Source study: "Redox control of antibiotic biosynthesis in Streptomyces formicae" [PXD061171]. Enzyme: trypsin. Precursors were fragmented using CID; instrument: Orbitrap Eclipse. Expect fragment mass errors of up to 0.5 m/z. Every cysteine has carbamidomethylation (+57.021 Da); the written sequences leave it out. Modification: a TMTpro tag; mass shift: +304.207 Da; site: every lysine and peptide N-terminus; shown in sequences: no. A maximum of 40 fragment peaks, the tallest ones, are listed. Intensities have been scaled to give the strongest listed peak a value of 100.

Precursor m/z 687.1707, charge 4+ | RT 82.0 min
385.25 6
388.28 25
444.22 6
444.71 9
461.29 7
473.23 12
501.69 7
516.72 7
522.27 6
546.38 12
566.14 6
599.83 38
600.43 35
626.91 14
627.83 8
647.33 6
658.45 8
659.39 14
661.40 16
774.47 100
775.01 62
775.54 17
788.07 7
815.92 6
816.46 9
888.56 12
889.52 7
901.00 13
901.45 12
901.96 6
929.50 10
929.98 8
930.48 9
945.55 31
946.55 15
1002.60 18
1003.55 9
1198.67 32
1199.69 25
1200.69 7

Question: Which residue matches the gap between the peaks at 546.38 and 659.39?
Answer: The gap is 113.01, which matches leucine or isoleucine (L/I), residue mass 113.08.

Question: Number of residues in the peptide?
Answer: It contains 21 residues.

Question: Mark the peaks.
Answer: y3 +PIR at 385.25; y4 +H at 522.27; y8 at 888.56; y9 +G at 945.55; y9^2 at 473.23; y12 +PGV at 1198.67; y12^2 at 599.83; y13^2 +K at 816.46; b3 +AIG at 546.38; b4 +I at 659.39; b5 +D at 774.47; b7 +LD at 1002.60; b12^2 at 901.00; b13^2 +G at 929.50; a2 at 461.29; y8^2 or b6^2 at 444.71; y8 iso1 at 889.52; y9 iso1 at 946.55; b7 iso1 at 1003.55; y12 iso1 at 1199.69

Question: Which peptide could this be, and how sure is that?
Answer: AIGIDLDIKPGVGPVVAHPIR
ID confidence: almost certain, 99%

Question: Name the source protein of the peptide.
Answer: Uroporphyrinogen decarboxylase (hemE, A0A291QHD5), residues 96 to 116.

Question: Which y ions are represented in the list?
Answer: y3, y4, y8, y9, y12 and y13.